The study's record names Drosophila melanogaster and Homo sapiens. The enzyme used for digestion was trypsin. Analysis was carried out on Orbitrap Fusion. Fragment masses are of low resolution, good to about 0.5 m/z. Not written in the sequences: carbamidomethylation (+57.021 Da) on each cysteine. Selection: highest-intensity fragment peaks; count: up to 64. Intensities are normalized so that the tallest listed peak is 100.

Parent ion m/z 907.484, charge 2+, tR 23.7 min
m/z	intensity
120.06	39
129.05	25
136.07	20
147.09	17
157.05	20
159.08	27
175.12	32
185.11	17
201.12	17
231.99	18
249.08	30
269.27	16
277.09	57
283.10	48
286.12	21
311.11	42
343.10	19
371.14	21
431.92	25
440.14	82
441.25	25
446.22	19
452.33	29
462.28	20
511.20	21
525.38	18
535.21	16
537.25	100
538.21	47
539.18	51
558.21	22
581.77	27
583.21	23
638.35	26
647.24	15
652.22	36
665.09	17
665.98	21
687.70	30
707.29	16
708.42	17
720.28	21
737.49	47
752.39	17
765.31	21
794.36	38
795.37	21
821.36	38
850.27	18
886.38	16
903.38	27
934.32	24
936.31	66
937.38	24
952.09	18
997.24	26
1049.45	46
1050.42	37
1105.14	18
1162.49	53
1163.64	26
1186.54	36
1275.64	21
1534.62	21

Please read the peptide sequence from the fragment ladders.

The 2+ precursor ion, m/z 907.484, has neutral mass 1812.953 Da.

y ladder as read from the C-terminus, with water plus a proton (19.018) as the base:
y1 175.12: +156.10 = R
y ion 446.22: +271.10 = a gap that fits D + R (order open)
y ion 583.21: +136.99 = H
y ion 720.28: +137.07 = H
y ion 821.36: +101.08 = T
y ion 936.31: +114.95 = D
y ion 1049.45: +113.14 = L/I
y ion 1162.49: +113.04 = L/I
y ion 1275.64: +113.15 = L/I
The last y ion falls 538.32 short of MH+, which corresponds to a gap that this step does not resolve

b series, reading in from the N-terminus, initial value a proton (1.007):
b2 311.11: +310.10 = a gap that fits F + Y, or M(+15.99) + Y (order open)
b3 440.14: +129.03 = E
b4 539.18: +99.04 = V
b5 652.22: +113.04 = L/I
b6 765.31: +113.09 = L/I

From these steps alone: [310.10]EVLLLDTHH[271.10]R. Leu and Ile weigh the same, so both are written L.

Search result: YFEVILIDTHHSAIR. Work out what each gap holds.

Gap 310.10 -> YF (310.132)
Gap 271.10 -> SAI (271.153)
Peptide mass: 1812.952 Da (calculated).

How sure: confident, 99%
Assigned peaks:
120.06 imm F
157.05 y1-18
175.12 y1
283.10 a2
311.11 b2
440.14 b3
441.25 b3 isotope
446.22 y4
511.20 a4
525.38 y9^2
539.18 b4
581.77 y10^2
583.21 y5
638.35 y11^2
652.22 b5
720.28 y6
752.39 y13^2
765.31 b6
821.36 y7
936.31 y8
937.38 y8 isotope
1049.45 y9
1050.42 y9 isotope
1162.49 y10
1163.64 y10 isotope
1275.64 y11